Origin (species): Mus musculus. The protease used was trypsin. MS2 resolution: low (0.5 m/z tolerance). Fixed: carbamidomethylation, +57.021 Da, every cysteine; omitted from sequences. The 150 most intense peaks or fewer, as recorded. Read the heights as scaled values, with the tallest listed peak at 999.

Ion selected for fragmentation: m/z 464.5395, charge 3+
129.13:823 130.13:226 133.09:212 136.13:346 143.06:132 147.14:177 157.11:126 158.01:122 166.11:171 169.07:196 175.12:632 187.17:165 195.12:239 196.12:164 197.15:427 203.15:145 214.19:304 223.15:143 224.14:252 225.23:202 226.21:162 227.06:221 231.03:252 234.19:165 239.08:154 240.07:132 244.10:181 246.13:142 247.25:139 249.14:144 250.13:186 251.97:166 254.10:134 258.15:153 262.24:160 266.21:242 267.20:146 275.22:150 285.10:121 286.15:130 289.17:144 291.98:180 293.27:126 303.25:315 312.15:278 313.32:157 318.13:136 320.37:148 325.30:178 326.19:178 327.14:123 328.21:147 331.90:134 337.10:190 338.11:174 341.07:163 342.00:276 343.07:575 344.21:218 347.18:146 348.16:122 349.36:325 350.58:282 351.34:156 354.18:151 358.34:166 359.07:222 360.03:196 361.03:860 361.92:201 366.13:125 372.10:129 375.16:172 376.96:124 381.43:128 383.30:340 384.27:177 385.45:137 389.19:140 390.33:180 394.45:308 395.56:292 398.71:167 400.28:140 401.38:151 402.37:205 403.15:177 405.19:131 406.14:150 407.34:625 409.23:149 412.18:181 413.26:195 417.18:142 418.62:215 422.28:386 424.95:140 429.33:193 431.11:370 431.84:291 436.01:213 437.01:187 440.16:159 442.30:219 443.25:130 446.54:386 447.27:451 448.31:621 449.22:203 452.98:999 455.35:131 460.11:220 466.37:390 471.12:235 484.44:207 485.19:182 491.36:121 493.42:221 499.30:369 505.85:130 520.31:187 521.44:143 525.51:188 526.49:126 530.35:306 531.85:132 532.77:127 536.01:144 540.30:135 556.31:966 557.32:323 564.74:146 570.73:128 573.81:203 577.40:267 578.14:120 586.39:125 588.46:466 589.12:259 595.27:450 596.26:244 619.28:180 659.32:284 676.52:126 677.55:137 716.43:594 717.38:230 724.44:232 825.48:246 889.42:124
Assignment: QLTCTEEM(ox)AHR [0.90]
Mods: oxidation on M8; Elemental formula: C54H90N18O21S2; Precursor error: -0.2 ppm; Explained intensity: 9%; Backbone bonds with an ion: 8 of 10; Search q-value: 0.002; From protein: Na(+)/H(+) exchange regulatory cofactor NHE-RF2 (Nherf2, Q9JHL1); Position in protein: 100-110; Neutral mass: 1390.597 Da; Stretches of unproven order: L2-T3, T5-E6
Labelled peaks: 175.12 y1; 312.15 y2; 383.30 y3; 530.35 y4; 659.32 y5; 889.42 y7; 422.28 y10^3; 343.07 b3; 214.19 a2